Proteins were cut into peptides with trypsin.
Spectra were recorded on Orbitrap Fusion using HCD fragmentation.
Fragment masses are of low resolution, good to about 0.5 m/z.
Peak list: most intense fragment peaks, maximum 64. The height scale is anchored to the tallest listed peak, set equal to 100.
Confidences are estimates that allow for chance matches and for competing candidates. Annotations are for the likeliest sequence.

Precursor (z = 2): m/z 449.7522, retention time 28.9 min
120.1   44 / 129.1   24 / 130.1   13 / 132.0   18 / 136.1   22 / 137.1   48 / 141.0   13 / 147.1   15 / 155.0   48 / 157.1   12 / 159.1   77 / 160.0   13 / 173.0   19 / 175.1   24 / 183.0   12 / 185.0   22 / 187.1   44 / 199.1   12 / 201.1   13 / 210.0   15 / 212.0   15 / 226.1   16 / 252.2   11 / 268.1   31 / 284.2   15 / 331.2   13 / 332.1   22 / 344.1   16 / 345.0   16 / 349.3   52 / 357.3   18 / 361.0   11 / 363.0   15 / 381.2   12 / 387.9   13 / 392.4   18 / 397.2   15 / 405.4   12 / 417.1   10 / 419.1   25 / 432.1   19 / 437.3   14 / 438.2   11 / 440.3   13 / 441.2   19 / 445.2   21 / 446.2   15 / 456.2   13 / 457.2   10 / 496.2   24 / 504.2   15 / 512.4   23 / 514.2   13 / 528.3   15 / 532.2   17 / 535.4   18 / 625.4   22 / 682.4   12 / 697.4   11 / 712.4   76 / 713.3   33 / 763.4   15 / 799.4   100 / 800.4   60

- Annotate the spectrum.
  {"155.0": "y1+ +K(+8.01)", "268.1": "y2+ +I", "381.2": "y3+ +I", "496.2": "y4+ +D", "625.4": "y5+ +E", "712.4": "y6+ +S", "799.4": "y7+ +S", "187.1": "b2+ +VS", "137.1": "y1-H2O+", "159.1": "a2+", "713.3": "y6+ 13C", "800.4": "y7+ 13C"}

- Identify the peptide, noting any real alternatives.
  #1 VSSEDIIK(+8.01) [0.99]

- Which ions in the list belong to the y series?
  y1, y2, y3, y4, y5, y6 and y7.

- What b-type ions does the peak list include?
  b2.

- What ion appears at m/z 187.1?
  At m/z 187.1: b2+, corresponding to the first 2 residues (VS), charge 1+.